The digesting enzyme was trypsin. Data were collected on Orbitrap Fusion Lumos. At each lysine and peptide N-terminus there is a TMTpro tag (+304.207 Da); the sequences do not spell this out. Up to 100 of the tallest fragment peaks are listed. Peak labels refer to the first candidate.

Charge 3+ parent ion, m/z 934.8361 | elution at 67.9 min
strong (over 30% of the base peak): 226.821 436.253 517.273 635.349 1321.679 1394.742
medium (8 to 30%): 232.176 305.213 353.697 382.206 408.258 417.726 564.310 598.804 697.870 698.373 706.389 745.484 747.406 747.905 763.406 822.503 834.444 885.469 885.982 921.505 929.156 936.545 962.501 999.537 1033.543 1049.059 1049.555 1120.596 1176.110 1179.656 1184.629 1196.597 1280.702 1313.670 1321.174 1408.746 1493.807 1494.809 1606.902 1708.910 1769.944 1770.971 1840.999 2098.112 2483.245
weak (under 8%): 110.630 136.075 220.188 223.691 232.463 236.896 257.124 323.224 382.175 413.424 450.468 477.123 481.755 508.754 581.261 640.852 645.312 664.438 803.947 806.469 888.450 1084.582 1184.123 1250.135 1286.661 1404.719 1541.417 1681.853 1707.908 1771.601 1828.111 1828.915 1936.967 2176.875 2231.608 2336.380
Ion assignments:
ion	m/z
y3 +GKR	664.438
y5 +GT	822.503
y6 +N	936.545
y8 +GW	1179.656
y9 +T	1280.702
y9++	640.852
y10 +N	1394.742
y10++	697.870
y11 +V	1493.807
y11++	747.406
y12 +L	1606.902
y12++	803.947
y13 +Y	1769.944
y13++	885.469
y14 +A	1840.999
y17++ +GAQ	1049.059
y18++ +A	1084.582
y20++ +QA	1184.123
b1 +M	436.253
b2 +Q	564.310
b3 +A	635.349
b4 +A	706.389
b5 +G	763.406
b6 +A	834.444
b7 +Q	962.501
b8 +A	1033.543
b9 +Y	1196.597
b11 +LV	1408.746
a1	408.258
parent-NH3+++	929.156
int. GAQ	257.124
immonium Y	136.075
intact tag	305.213
y10++ M+1	698.373
y11++ M+1	747.905
y17++ M+1	1049.555
y20++ M+1	1184.629
y11 M+1	1494.809
Best match: MQAAGAQAYLVNTGWNGTGKR
Conf.: 0.99
Alternatives: n/a
PTMs: only the fixed ones | Monoisotopic mass: 2801.4892 Da | Backbone bonds with an ion: 16 of 20 | Measured neutral mass: 2801.486 Da | Residues the ladder does not order: G14-W15, G17-T18, G19-R21